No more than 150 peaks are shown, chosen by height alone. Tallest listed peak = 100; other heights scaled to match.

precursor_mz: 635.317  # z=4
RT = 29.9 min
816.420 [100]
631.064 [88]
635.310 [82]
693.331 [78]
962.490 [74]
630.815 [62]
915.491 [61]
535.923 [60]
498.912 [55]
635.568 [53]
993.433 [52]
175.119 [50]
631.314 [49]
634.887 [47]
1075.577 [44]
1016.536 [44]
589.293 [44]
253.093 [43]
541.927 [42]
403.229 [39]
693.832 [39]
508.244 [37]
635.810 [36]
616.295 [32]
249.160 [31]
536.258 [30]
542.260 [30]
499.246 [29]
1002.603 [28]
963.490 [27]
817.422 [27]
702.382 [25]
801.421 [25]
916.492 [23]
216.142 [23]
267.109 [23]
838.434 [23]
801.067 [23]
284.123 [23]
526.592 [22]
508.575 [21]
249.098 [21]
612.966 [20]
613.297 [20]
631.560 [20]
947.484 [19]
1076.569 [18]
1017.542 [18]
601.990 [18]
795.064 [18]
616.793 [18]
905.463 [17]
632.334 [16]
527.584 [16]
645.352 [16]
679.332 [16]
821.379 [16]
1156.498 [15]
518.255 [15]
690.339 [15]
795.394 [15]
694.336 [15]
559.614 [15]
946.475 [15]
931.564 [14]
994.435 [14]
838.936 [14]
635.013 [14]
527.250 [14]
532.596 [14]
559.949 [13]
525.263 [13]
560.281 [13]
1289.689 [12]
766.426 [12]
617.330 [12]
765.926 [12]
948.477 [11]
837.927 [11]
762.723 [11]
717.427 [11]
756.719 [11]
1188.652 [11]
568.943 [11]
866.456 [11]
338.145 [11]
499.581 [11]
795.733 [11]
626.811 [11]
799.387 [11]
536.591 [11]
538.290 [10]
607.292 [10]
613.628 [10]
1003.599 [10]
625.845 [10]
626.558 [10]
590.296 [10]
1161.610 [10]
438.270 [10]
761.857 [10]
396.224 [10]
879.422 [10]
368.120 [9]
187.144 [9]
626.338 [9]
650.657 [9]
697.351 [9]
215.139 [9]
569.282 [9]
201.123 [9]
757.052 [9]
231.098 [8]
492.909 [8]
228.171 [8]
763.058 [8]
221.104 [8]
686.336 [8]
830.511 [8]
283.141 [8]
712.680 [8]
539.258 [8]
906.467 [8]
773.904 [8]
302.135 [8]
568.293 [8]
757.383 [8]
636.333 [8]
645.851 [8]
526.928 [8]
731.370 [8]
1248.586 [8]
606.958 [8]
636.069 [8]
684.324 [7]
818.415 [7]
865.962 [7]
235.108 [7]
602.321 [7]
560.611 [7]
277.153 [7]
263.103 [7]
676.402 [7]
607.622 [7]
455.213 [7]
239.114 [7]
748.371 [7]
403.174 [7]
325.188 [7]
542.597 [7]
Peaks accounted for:
- y1+ +R, 175.119
- y3+ +LD, 403.229
- y4+ +D, 518.255
- y5+ +A, 589.293
- y6+ +L, 702.382
- y7+ +N, 816.420
- y8+ +V, 915.491
- y9+ +T, 1016.536
- y14++, 731.370
- y22+++, 762.723
- y23+++ +D, 801.067
- b2+ +HD, 253.093
- b3+ +D, 368.120
- b8++, 455.213
- b10++ +PA, 539.258
- b12++ +PG, 616.295
- b14++ +PG, 693.331
- b15++ +H, 761.857
- b15+++, 508.244
- b16+++ +T, 541.927
- b18+++ +VN, 612.966
- b19+++ +L, 650.657
- b21+++ +AD, 712.680
- y7-NH3+, 799.387
- y10-H2O++, 568.293
- b12-H2O++, 607.292
- b14-H2O++, 684.324
- precursor-H2O++++, 630.815
- precursor-NH3++++, 631.064
- int. TV, 201.123
- int. HT-H2O, 221.104
- int. HT, 239.114
- b15+++ isotope, 508.575
- b16+++ isotope, 542.260
- b16+++ 2nd isotope, 542.597
- y5+ isotope, 590.296
- b18+++ isotope, 613.297
- b18+++ 2nd isotope, 613.628
- b12++ isotope, 616.793
- precursor-NH3++++ isotope, 631.314
- precursor-NH3++++ 2nd isotope, 631.560
- b14++ isotope, 693.832
- b14++ 2nd isotope, 694.336
- y22+++ isotope, 763.058
- y7+ isotope, 817.422
- y8+ isotope, 916.492
- y9+ isotope, 1017.542
Possible identities: {"HDDSAQVRPAPGPGHTVNLADLDR": "near certain, 99%"}
Modified residues: none; Monoisotopic mass: 2537.2371 Da; Explained intensity: 42%; Bond coverage: 15 of 23; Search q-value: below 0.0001

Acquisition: The origin of the sample is Giardia duodenalis assemblage B. Sample conditions: strain: WBC6; material: trophozoites; genotype: wild type (untransfected); medium: modified TYI-S-33. Protease used: trypsin. Fragmentation by HCD; spectra measured on Q Exactive HF.